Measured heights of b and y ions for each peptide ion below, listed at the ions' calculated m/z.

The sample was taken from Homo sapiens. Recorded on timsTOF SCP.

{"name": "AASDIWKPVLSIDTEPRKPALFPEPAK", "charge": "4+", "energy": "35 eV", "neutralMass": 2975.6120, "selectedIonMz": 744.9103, "mz": [315.203, 345.140, 401.229, 458.225, 485.274, 541.298, 541.306, 740.420, 772.399, 790.943, 848.457, 869.452, 968.520, 1005.057, 1088.592, 1103.118, 1168.636], "intensity": [0.32, 0.69, 0.07, 0.38, 0.78, 0.59, 0.35, 1.00, 0.32, 0.35, 0.55, 0.48, 0.30, 0.56, 0.15, 0.78, 0.38], "ion": ["y3", "b4", "y7^2", "b5", "y9^2", "y5", "b10^2", "y13^2", "b7", "y14^2", "y15^2", "b8", "b9", "y18^2", "b20^2", "y20^2", "b11"]}

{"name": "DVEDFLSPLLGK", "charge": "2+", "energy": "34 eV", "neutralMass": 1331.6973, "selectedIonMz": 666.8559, "mz": [317.218, 344.145, 430.302, 459.172, 527.355, 606.241, 614.387, 719.325, 727.471, 806.357, 874.540, 989.567, 1016.494, 1118.609], "intensity": [0.28, 0.39, 0.47, 0.27, 1.00, 0.31, 0.90, 0.31, 0.51, 0.15, 0.17, 0.33, 0.37, 0.28], "ion": ["y3", "b3", "y4", "b4", "y5", "b5", "y6", "b6", "y7", "b7", "y8", "y9", "b9", "y10"]}

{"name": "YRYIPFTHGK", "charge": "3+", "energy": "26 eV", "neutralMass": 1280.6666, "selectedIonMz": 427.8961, "mz": [320.172, 341.193, 343.685, 442.241, 483.235, 589.309, 596.319, 686.362], "intensity": [1.00, 0.92, 1.00, 0.63, 0.66, 0.62, 0.53, 0.40], "ion": ["b2", "y3", "y6^2", "y4", "b3", "y5", "b4", "y6"]}

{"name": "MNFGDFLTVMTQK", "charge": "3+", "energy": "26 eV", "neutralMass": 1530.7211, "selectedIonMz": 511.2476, "mz": [246.091, 376.219, 507.260, 565.208, 606.328, 707.376, 712.276, 825.360], "intensity": [0.71, 1.00, 0.70, 0.72, 0.62, 0.43, 0.80, 0.18], "ion": ["b2", "y3", "y4", "b5", "y5", "y6", "b6", "b7"]}

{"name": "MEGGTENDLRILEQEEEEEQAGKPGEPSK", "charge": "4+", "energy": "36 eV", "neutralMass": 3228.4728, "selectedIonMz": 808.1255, "mz": [261.090, 318.112, 331.198, 375.133, 499.767, 517.262, 564.288, 605.224, 608.785, 614.314, 628.810, 693.331, 729.848, 742.409, 793.878, 799.431, 834.293, 858.399, 870.468, 922.920, 950.924, 998.527, 1051.963, 1116.484, 1198.601, 1329.647, 1549.724], "intensity": [0.75, 0.52, 0.82, 0.31, 0.16, 0.72, 0.55, 0.25, 0.60, 0.64, 0.12, 0.29, 0.21, 0.43, 1.00, 0.58, 0.94, 0.49, 0.50, 0.62, 0.87, 0.06, 0.32, 0.62, 0.46, 0.42, 0.06], "ion": ["b2", "b3", "y3", "b4", "y10^2", "y5", "y11^2", "b6", "b11^2", "y6", "y12^2", "y13^2", "b13^2", "y7", "b14^2", "y8", "b8", "b15^2", "y9", "b16^2", "y17^2", "y10", "b18^2", "b19^2", "y21^2", "b12", "y28^2"]}

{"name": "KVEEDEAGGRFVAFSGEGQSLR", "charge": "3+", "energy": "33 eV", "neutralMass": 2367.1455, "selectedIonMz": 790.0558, "mz": [228.171, 486.256, 536.257, 560.315, 601.283, 659.325, 694.844, 730.325, 746.379, 755.892, 768.378, 784.402, 819.921, 833.411, 884.442, 1006.477, 1051.517, 1070.998], "intensity": [0.93, 0.48, 0.34, 0.69, 0.54, 0.97, 0.92, 0.41, 0.69, 0.70, 0.44, 1.00, 0.38, 0.52, 0.38, 0.53, 0.36, 0.65], "ion": ["b2", "b4", "b10^2", "y5", "b5", "b12^2", "b13^2", "b6", "y7", "y14^2", "b14^2", "y15^2", "y16^2", "y8", "y17^2", "y19^2", "y10", "y20^2"]}

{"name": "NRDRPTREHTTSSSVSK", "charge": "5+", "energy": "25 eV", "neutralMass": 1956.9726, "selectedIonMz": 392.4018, "mz": [234.145, 320.170, 333.213, 386.178, 420.245, 507.277, 513.265], "intensity": [0.74, 0.48, 0.95, 0.60, 0.88, 0.56, 1.00], "ion": ["y2", "b5^2", "y3", "b3", "y4", "y5", "b8^2"]}

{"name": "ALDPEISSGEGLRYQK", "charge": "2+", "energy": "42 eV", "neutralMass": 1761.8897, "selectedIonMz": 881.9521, "mz": [300.155, 526.251, 594.336, 639.335, 1124.569, 1237.654], "intensity": [0.80, 1.00, 0.99, 0.64, 0.72, 0.79], "ion": ["b3", "b5", "y4", "b6", "y10", "y11"]}

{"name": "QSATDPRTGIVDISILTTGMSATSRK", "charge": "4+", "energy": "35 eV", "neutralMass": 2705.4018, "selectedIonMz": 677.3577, "mz": [469.740, 491.294, 503.210, 520.264, 562.331, 621.310, 649.363, 837.425, 938.472, 1029.530, 1039.520], "intensity": [0.51, 0.27, 0.51, 0.63, 0.58, 1.00, 0.21, 0.44, 0.36, 0.57, 0.59], "ion": ["y9^2", "y4", "b5", "y10^2", "y5", "b12^2", "y6", "y8", "y9", "b20^2", "y10"]}

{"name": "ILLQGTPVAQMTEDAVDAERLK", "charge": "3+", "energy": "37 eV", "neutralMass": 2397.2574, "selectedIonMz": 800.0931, "mz": [227.175, 340.259, 416.298, 451.259, 468.318, 525.340, 616.378, 626.387, 788.885, 822.508, 838.420, 886.946, 901.510, 937.470, 965.981, 1030.010, 1086.552, 1246.627], "intensity": [0.65, 0.82, 0.50, 0.79, 0.71, 0.58, 0.07, 0.70, 0.67, 0.16, 0.70, 1.00, 0.24, 0.82, 0.77, 0.68, 0.66, 0.62], "ion": ["b2", "b3", "y3", "y8^2", "b4", "b5", "y5", "b6", "y14^2", "b8", "y15^2", "y16^2", "y8", "y17^2", "y18^2", "y19^2", "y20^2", "y11"]}